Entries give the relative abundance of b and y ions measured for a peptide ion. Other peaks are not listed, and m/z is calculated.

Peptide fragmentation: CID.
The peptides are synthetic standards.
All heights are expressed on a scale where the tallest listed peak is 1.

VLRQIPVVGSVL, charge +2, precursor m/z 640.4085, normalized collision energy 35
610.404 1.00 [b5];
574.861 0.89 [b11^2+];
670.413 0.78 [y7];
905.593 0.59 [b8];
806.525 0.59 [b7];
525.327 0.45 [b10^2+];
474.292 0.35 [y5];
1049.647 0.19 [b10];
481.811 0.14 [b9^2+];
375.224 0.13 [y4];
453.300 0.10 [b8^2+];
231.170 0.08 [y2];
962.615 0.07 [b9];
1148.715 0.02 [b11];
497.319 0.02 [b4];
369.261 0.02 [b3];
403.766 0.02 [b7^2+];
783.497 0.02 [y8];
1067.657 0.02 [y10];
911.556 0.02 [y9];
573.361 0.02 [y6];
707.456 0.02 [b6];
318.202 0.01 [y3];
590.874 0.01 [y11^2+];
354.232 0.01 [b6^2+];
534.332 0.01 [y10^2+];
213.160 0.01 [b2];
1180.741 0.01 [y11]

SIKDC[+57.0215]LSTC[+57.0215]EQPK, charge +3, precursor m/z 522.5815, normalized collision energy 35
683.310 1.00 [y11^2+];
849.377 0.77 [y7];
661.297 0.69 [y5];
501.267 0.58 [y4];
762.345 0.55 [y6];
425.192 0.45 [y7^2+];
381.676 0.42 [y6^2+];
717.360 0.39 [b6];
359.184 0.39 [b6^2+];
402.700 0.34 [b7^2+];
604.276 0.24 [b5];
244.166 0.22 [y2];
444.245 0.19 [b4];
201.123 0.19 [b2];
804.392 0.17 [b7];
372.224 0.14 [y3];
710.316 0.14 [b12^2+];
331.152 0.13 [y5^2+];
453.223 0.13 [b8^2+];
619.263 0.12 [y10^2+];
597.760 0.07 [b10^2+];
302.642 0.05 [b5^2+];
251.137 0.05 [y4^2+];
329.218 0.05 [b3];
561.750 0.05 [y9^2+];
533.239 0.05 [b9^2+];
905.440 0.04 [b8];
186.616 0.04 [y3^2+];
1194.513 0.01 [b10];
147.113 0.01 [y1];
1237.519 0.01 [y10];
1122.492 0.01 [y9];
165.113 0.01 [b3^2+]

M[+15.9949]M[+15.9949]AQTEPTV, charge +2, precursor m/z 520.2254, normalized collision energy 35
724.264 1.00 [b6];
316.187 0.70 [y3];
922.365 0.05 [b8];
494.174 0.04 [b4];
546.277 0.04 [y5];
595.221 0.04 [b5];
445.229 0.04 [y4];
219.134 0.03 [y2];
821.317 0.02 [b7];
366.115 0.01 [b3];
674.336 0.01 [y6];
295.078 0.01 [b2];
892.408 0.01 [y8]